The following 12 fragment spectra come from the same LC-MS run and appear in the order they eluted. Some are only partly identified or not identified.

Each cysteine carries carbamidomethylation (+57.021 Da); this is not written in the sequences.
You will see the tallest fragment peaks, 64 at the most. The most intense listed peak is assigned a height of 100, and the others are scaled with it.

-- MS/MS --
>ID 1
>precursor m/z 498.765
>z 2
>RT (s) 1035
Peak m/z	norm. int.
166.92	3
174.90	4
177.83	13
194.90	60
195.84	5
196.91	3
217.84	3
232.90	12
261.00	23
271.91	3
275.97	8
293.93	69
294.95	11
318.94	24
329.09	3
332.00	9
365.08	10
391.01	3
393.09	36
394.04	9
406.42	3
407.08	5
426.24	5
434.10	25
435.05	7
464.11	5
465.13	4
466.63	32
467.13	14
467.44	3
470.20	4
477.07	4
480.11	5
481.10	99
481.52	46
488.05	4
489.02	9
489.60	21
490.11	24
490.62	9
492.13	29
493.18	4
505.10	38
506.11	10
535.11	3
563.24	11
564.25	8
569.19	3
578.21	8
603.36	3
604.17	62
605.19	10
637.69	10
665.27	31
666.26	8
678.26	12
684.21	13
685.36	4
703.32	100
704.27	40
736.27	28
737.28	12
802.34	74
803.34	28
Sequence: GHVVVAN(+0.98)GSR
How sure: 0.99
Lower-ranked matches: none
Assignments: 174.90 -> y1+, 318.94 -> y3+, 434.10 -> y4+, 505.10 -> y5+, 604.17 -> y6+, 703.32 -> y7+, 802.34 -> y8+, 470.20 -> y9++, 194.90 -> b2+, 293.93 -> b3+, 393.09 -> b4+, 492.13 -> b5+, 563.24 -> b6+, 678.26 -> b7+, 488.05 -> y5-NH3+, 275.97 -> b3-H2O+, 166.92 -> a2+, 365.08 -> a4+, 489.60 -> precursor-H2O++, 394.04 -> b4+ 13C, 435.05 -> y4+ 13C, 493.18 -> b5+ 13C, 506.11 -> y5+ 13C, 605.19 -> y6+ 13C, 704.27 -> y7+ 13C, 803.34 -> y8+ 13C

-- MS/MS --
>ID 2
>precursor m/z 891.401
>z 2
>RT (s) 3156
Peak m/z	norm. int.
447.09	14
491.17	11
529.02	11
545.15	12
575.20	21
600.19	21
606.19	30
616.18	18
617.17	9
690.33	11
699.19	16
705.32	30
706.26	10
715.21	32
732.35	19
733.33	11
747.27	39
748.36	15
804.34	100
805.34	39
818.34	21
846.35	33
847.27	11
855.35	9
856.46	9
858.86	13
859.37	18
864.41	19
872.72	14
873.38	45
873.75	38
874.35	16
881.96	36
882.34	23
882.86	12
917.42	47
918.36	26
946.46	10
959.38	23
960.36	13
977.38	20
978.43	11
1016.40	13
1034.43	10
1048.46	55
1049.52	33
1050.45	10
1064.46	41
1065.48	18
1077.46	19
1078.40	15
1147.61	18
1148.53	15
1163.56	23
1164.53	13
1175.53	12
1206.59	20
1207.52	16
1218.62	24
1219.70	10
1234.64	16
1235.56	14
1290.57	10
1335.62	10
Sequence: EGM(+15.99)TGAAVMLGGDQSANR with an M+1 precursor
How sure: 0.95
Lower-ranked matches: none
Assignments: 447.09 -> y4+, 575.20 -> y5+, 690.33 -> y6+, 747.27 -> y7+, 804.34 -> y8+, 917.42 -> y9+, 1048.46 -> y10+, 1147.61 -> y11+, 1218.62 -> y12+, 733.33 -> b8+, 864.41 -> b9+, 977.38 -> b10+, 1034.43 -> b11+, 1206.59 -> b13+, 545.15 -> b6-H2O+, 616.18 -> b7-H2O+, 715.21 -> b8-H2O+, 846.35 -> b9-H2O+, 959.38 -> b10-H2O+, 1016.40 -> b11-H2O+, 606.19 -> a7+, 705.32 -> a8+, 881.96 -> precursor-H2O++, 617.17 -> b7-H2O+ 13C, 748.36 -> y7+ 13C, 805.34 -> y8+ 13C, 847.27 -> b9-H2O+ 13C, 918.36 -> y9+ 13C, 960.36 -> b10-H2O+ 13C, 978.43 -> b10+ 13C, 1049.52 -> y10+ 13C, 1148.53 -> y11+ 13C, 1207.52 -> b13+ 13C, 1219.70 -> y12+ 13C

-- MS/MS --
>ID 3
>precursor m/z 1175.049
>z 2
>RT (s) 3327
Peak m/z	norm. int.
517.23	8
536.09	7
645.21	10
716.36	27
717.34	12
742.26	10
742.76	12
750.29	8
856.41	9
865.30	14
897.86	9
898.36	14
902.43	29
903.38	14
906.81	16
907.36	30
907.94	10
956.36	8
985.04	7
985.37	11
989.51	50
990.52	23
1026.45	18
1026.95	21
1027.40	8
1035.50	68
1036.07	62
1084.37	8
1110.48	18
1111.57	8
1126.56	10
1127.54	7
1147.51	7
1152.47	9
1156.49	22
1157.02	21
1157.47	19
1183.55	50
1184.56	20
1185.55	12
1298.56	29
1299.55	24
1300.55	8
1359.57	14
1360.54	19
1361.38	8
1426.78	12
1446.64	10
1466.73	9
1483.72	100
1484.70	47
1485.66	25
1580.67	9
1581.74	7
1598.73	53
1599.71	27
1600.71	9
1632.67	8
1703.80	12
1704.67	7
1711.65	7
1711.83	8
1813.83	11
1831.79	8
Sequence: YDTGVTIDGQDGHSWAQTAVAR with an M+1 precursor
How sure: 0.99
Lower-ranked matches: none
Assignments: 517.23 -> y5+, 645.21 -> y6+, 716.36 -> y7+, 902.43 -> y8+, 989.51 -> y9+, 1126.56 -> y10+, 1183.55 -> y11+, 1298.56 -> y12+, 1426.78 -> y13+, 1483.72 -> y14+, 742.26 -> y14++, 1598.73 -> y15+, 1711.83 -> y16+, 856.41 -> y16++, 906.81 -> y17++, 956.36 -> y18++, 985.04 -> y19++, 1035.50 -> y20++, 536.09 -> b5+, 750.29 -> b7+, 865.30 -> b8+, 1359.57 -> b13+, 1446.64 -> b14+, 1632.67 -> b15+, 1703.80 -> b16+, 1831.79 -> b17+, 1466.73 -> y14-NH3+, 1580.67 -> y15-H2O+, 897.86 -> y17-H2O++, 1026.45 -> y20-H2O++, 1147.51 -> b11-H2O+, 1813.83 -> b17-H2O+, 717.34 -> y7+ 13C, 903.38 -> y8+ 13C, 990.52 -> y9+ 13C, 1127.54 -> y10+ 13C, 1184.56 -> y11+ 13C, 1299.55 -> y12+ 13C, 1484.70 -> y14+ 13C, 1599.71 -> y15+ 13C, 1704.67 -> b16+ 13C

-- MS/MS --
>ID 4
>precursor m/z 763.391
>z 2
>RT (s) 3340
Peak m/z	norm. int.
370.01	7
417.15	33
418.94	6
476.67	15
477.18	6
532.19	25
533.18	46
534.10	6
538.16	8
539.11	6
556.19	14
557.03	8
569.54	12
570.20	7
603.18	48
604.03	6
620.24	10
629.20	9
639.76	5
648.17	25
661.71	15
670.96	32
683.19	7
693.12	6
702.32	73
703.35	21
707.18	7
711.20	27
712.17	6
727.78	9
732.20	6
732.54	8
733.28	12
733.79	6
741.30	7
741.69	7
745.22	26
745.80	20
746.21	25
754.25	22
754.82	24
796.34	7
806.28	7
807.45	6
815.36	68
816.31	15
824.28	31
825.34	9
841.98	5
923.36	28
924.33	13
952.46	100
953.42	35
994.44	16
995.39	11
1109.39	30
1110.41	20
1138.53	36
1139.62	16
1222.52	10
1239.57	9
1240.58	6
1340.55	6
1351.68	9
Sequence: ANTTWHLVADIER
How sure: 0.99
Lower-ranked matches: none
Assignments: 417.15 -> y3+, 532.19 -> y4+, 603.18 -> y5+, 702.32 -> y6+, 815.36 -> y7+, 952.46 -> y8+, 476.67 -> y8++, 1138.53 -> y9+, 1239.57 -> y10+, 620.24 -> y10++, 1340.55 -> y11+, 670.96 -> y11++, 727.78 -> y12++, 711.20 -> b6+, 824.28 -> b7+, 923.36 -> b8+, 994.44 -> b9+, 1109.39 -> b10+, 1222.52 -> b11+, 1351.68 -> b12+, 661.71 -> y11-H2O++, 370.01 -> b4-H2O+, 556.19 -> b5-H2O+, 693.12 -> b6-H2O+, 806.28 -> b7-H2O+, 683.19 -> a6+, 796.34 -> a7+, 754.25 -> precursor-H2O++, 604.03 -> y5+ 13C, 703.35 -> y6+ 13C, 712.17 -> b6+ 13C, 816.31 -> y7+ 13C, 825.34 -> b7+ 13C, 924.33 -> b8+ 13C, 953.42 -> y8+ 13C, 995.39 -> b9+ 13C, 1110.41 -> b10+ 13C, 1139.62 -> y9+ 13C, 1240.58 -> y10+ 13C

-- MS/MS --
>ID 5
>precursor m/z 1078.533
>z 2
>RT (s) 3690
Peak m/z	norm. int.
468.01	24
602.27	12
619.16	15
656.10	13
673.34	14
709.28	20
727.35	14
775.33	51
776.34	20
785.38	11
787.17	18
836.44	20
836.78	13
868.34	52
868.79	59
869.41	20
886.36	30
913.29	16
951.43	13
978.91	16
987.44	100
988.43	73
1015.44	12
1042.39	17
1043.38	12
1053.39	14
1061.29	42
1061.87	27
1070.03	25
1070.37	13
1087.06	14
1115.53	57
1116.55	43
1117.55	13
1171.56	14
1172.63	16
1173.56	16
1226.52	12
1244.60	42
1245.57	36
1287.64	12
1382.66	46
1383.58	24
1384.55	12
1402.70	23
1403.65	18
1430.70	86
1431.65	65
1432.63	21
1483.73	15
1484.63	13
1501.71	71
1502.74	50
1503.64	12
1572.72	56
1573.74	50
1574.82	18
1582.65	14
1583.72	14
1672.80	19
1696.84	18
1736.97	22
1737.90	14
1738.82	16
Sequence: ATFTPHVDDGDN(+0.98)VIVINAEK
How sure: 0.50
Lower-ranked matches: ATFTPHVDDGDNVIVIN(+0.98)AEK [0.05]
Assignments (best match): 673.34 -> y6+, 1115.53 -> y10+, 1172.63 -> y11+, 1287.64 -> y12+, 1402.70 -> y13+, 1501.71 -> y14+, 868.79 -> y16++, 1483.73 -> b14+, 1582.65 -> b15+, 1116.55 -> y10+ 13C, 1403.65 -> y13+ 13C, 1484.63 -> b14+ 13C, 1502.74 -> y14+ 13C, 1583.72 -> b15+ 13C

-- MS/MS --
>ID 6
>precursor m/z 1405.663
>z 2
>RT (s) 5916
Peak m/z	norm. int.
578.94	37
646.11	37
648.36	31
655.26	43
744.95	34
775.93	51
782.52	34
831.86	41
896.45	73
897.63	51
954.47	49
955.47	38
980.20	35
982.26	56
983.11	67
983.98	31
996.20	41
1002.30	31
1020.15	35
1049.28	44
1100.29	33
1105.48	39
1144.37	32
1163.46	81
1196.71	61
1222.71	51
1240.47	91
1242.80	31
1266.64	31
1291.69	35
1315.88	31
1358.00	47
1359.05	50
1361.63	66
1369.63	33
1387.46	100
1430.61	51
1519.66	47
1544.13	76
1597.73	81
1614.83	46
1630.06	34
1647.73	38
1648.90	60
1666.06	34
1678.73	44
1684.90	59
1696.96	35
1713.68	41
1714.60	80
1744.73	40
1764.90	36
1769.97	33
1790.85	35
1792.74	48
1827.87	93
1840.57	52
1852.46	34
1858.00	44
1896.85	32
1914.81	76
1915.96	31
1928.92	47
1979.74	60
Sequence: SMAAYSSALSSQ(+0.98)DTTLVLSPNSEFFR
How sure: 0.30
Lower-ranked matches: none
Assignments: 896.45 -> y7+, 1928.92 -> y17+, 1714.60 -> b17+, 1827.87 -> b18+, 1914.81 -> b19+, 897.63 -> y7+ 13C, 1915.96 -> b19+ 13C

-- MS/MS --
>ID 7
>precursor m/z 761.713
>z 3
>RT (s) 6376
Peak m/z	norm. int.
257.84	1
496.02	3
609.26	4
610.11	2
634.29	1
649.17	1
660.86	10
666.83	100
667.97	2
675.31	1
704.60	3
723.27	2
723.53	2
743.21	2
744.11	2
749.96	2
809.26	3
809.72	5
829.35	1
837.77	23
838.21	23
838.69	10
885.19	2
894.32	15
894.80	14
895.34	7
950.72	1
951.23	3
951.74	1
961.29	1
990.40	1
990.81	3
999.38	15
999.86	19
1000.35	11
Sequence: N(+0.98)GIPILGTAPDMIDLAEDRDR
How sure: 0.75
Lower-ranked matches: none
Assignments: 809.72 -> y14++, 837.77 -> y15++, 894.32 -> y16++, 951.23 -> y17++, 999.86 -> y18++, 666.83 -> y18+++, 704.60 -> y19+++, 496.02 -> b5+, 609.26 -> b6+, 743.21 -> y6-H2O+, 660.86 -> y18-H2O+++, 610.11 -> b6+ 13C

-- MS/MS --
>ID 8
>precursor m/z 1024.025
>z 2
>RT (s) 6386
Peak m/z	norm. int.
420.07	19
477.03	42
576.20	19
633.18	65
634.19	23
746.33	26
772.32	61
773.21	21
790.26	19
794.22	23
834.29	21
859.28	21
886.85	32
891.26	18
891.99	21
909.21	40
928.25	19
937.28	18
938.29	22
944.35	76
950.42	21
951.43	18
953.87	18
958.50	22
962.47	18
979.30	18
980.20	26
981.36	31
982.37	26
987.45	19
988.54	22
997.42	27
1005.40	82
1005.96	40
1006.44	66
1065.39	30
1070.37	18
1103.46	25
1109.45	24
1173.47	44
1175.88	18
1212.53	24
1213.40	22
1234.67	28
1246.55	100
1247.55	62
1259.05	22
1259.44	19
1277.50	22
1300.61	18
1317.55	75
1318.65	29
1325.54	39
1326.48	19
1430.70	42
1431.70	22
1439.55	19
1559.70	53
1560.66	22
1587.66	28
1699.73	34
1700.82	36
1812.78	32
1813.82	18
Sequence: GSENVELAHQFINFILSK with an M+1 precursor
How sure: 0.75
Lower-ranked matches: none
Assignments: 834.29 -> y7+, 981.36 -> y8+, 1109.45 -> y9+, 1246.55 -> y10+, 1317.55 -> y11+, 1430.70 -> y12+, 1559.70 -> y13+, 886.85 -> y15++, 937.28 -> b9+, 1065.39 -> b10+, 1212.53 -> b11+, 1325.54 -> b12+, 1439.55 -> b13+, 1699.73 -> b15+, 1812.78 -> b16+, 950.42 -> b17++, 1300.61 -> y11-NH3+, 1213.40 -> b11+ 13C, 1247.55 -> y10+ 13C, 1318.65 -> y11+ 13C, 1326.48 -> b12+ 13C, 1431.70 -> y12+ 13C, 1560.66 -> y13+ 13C, 1700.82 -> b15+ 13C, 1813.82 -> b16+ 13C

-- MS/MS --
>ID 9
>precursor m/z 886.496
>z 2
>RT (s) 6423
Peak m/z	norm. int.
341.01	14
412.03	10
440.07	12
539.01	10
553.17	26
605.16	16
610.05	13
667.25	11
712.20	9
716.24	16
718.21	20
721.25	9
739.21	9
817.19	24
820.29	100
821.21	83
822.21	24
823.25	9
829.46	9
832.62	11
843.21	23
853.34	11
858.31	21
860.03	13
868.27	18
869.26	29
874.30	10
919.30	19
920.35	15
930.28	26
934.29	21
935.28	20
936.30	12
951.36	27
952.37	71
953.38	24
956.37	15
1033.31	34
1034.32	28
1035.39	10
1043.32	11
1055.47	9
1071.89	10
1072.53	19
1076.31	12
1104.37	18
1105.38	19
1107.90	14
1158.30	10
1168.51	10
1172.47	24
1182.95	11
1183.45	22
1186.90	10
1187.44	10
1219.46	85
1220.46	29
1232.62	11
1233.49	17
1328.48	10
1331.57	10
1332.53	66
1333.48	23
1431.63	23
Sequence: GIAVVIN(+0.98)ANVPLANMFK
How sure: 0.50
Lower-ranked matches: GIAVVINAN(+0.98)VPLANMFK [0.35]
Assignments (best match): 539.01 -> y4+, 820.29 -> y7+, 919.30 -> y8+, 1033.31 -> y9+, 1104.37 -> y10+, 1219.46 -> y11+, 1332.53 -> y12+, 1431.63 -> y13+, 716.24 -> y13++, 341.01 -> b4+, 440.07 -> b5+, 553.17 -> b6+, 739.21 -> b8+, 853.34 -> b9+, 952.37 -> b10+, 1233.49 -> b13+, 721.25 -> b8-H2O+, 934.29 -> b10-H2O+, 610.05 -> y5+ or y11++, 953.38 -> b10+ 13C, 1034.32 -> y9+ 13C, 1220.46 -> y11+ 13C, 1333.48 -> y12+ 13C

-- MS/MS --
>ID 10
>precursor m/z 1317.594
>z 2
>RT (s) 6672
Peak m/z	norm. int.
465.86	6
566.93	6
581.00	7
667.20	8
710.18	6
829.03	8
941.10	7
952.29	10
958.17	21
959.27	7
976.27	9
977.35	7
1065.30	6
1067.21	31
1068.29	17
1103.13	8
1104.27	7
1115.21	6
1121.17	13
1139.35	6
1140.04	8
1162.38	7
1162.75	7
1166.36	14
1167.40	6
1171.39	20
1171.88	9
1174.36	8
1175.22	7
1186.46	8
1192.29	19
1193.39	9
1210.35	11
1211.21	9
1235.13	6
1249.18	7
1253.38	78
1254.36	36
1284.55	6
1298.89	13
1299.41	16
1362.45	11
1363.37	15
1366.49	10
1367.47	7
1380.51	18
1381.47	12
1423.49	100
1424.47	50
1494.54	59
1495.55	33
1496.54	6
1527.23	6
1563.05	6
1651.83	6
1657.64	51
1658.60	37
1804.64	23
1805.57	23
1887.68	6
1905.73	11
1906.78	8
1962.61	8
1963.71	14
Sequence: YQYESGTFYAGLSVDELEDGVYK with an M+1 precursor
How sure: 0.90
Lower-ranked matches: none
Assignments: 581.00 -> y5+, 952.29 -> y8+, 1067.21 -> y9+, 1166.36 -> y10+, 1253.38 -> y11+, 1366.49 -> y12+, 1423.49 -> y13+, 1494.54 -> y14+, 1657.64 -> y15+, 1804.64 -> y16+, 1905.73 -> y17+, 1962.61 -> y18+, 1171.39 -> y21++, 976.27 -> b8+, 1139.35 -> b9+, 1210.35 -> b10+, 1380.51 -> b12+, 1887.68 -> y17-H2O+, 566.93 -> b4-NH3+, 958.17 -> b8-H2O+, 1121.17 -> b9-H2O+, 1192.29 -> b10-H2O+, 1362.45 -> b12-H2O+, 1363.37 -> b12-NH3+, 977.35 -> b8+ 13C, 1068.29 -> y9+ 13C, 1167.40 -> y10+ 13C, 1211.21 -> b10+ 13C, 1254.36 -> y11+ 13C, 1367.47 -> y12+ 13C, 1381.47 -> b12+ 13C, 1424.47 -> y13+ 13C, 1495.55 -> y14+ 13C, 1658.60 -> y15+ 13C, 1805.57 -> y16+ 13C

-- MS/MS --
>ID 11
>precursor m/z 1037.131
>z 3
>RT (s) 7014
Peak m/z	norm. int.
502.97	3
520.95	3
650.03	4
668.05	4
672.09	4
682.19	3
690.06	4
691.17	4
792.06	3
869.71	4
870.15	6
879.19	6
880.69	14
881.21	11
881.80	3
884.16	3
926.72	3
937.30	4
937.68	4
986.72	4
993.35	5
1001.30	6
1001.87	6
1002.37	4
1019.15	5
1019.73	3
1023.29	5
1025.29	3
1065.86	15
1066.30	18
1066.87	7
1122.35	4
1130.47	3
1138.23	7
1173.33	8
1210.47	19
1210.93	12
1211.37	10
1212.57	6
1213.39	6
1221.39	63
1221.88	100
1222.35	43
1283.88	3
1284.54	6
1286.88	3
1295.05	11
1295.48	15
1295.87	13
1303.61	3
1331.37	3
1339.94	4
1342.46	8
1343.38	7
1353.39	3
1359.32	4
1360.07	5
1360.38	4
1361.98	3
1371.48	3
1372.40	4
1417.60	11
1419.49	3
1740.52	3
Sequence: EFDEFPTLEQLPLWGFDGSSTMQAEGR plus a sodium ion in place of a proton (+21.982 Da), site not determined
How sure: 0.90
Lower-ranked matches: none
Assignments: 691.17 -> y6+, 879.19 -> y8+, 1023.29 -> y10+, 1138.23 -> y11+, 1342.46 -> y13+, 869.71 -> y16++, 1066.30 -> y19++, 1122.35 -> y20++, 1221.88 -> y22++, 1295.48 -> y23++, 1417.60 -> y25++, 520.95 -> b4+, 668.05 -> b5+, 1130.47 -> b9+, 1371.48 -> b11+, 1210.47 -> b21++, 650.03 -> b5-H2O+, 1353.39 -> b11-H2O+, 1343.38 -> y13+ 13C, 1372.40 -> b11+ 13C

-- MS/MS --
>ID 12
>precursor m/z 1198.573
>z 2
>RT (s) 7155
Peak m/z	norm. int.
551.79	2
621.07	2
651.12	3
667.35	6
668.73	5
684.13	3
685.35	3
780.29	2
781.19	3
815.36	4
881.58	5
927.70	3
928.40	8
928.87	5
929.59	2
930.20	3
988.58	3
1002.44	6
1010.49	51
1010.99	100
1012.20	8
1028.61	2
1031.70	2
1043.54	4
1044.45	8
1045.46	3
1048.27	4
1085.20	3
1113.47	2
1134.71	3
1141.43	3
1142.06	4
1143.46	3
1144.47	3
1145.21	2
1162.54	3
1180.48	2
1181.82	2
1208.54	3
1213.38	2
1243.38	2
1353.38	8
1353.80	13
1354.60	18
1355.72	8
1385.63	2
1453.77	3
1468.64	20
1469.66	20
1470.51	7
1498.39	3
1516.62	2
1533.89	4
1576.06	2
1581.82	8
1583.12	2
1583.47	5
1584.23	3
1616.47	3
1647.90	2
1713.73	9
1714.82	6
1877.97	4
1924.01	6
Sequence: N(+0.98)GGFPPLMIDPIDFTQMFAQR
How sure: 0.25
Lower-ranked matches: none
Assignments: 780.29 -> y6+, 881.58 -> y7+, 1028.61 -> y8+, 1143.46 -> y9+, 1353.80 -> y11+, 1468.64 -> y12+, 1581.82 -> y13+, 1010.99 -> y17++, 815.36 -> b8+, 928.40 -> b9+, 1043.54 -> b10+, 667.35 -> b7-NH3+, 1144.47 -> y9+ 13C, 1469.66 -> y12+ 13C

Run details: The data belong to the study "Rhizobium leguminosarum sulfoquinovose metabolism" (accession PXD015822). The specimen is from Rhizobium cf. leguminosarum. Recorded for this sample: material: whole cell lysate; treatment: sulfoquinovose. For digestion, trypsin was used. The instrument was LTQ Orbitrap Elite, and the fragmentation method was CID. Fragments were measured at unit resolution, so match them within 0.5 m/z.